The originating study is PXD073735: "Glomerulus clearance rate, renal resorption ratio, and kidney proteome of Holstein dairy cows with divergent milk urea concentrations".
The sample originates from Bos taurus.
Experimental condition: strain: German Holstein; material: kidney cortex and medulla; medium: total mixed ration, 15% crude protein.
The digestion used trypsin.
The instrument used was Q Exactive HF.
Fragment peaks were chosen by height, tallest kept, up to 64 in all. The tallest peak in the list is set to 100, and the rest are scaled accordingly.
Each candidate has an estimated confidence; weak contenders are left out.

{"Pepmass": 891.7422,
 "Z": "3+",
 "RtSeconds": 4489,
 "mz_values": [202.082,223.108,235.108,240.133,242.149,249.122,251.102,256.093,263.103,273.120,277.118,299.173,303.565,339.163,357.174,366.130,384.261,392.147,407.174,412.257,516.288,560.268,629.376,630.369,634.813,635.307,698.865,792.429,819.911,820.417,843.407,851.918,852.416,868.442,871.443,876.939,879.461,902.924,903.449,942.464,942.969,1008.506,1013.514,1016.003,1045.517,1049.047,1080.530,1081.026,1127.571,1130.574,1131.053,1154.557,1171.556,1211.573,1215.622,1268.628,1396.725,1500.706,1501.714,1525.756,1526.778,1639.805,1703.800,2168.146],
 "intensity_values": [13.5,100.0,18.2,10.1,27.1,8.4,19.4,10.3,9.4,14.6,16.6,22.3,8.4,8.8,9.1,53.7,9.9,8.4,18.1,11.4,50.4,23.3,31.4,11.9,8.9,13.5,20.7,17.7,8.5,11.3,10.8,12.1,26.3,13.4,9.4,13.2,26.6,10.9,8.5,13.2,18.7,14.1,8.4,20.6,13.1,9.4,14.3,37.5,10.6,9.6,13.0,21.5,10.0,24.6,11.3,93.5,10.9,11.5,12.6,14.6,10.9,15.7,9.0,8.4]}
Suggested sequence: SYDFEFMQVEKPYESYIGANVR with an M+1 precursor
Probability: 85%
Modified residues: none; Elemental formula: C122H174N28O38S; Share of listed intensity explained: 66%; Observed mass: 2672.205 Da (M+1 peak); Order not fixed by the main ion series: S1-Y2, Q8-V9, G18-R22
Peak labels: y5 = 516.29 | y6 = 629.38 | y7 = 792.43 | y8 = 879.46 | y9 = 1008.51 | y10 = 1171.56 | y11 = 1268.63 | y11^2 = 634.81 | y12 = 1396.73 | y12^2 = 698.87 | y13 = 1525.76 | y15^2 = 876.94 | y16^2 = 942.46 | y17^2 = 1016.00 | y18^2 = 1080.53 | y20^2 = 1211.57 | b2 = 251.10 | b3 = 366.13 | y10-NH3 = 1154.56 | y15-NH3^2 = 868.44 | a2 = 223.11 | int(DF-CO) = 235.11 | int(IGA) = 242.15 | int(FE-CO) = 249.12 | int(DF) = 263.10 | int(FE) = 277.12 | int(QVE) = 357.17 | int(DFE) = 392.15 | int(FMQ) = 407.17 | y16^2 M+1 = 942.97 | y18^2 M+1 = 1081.03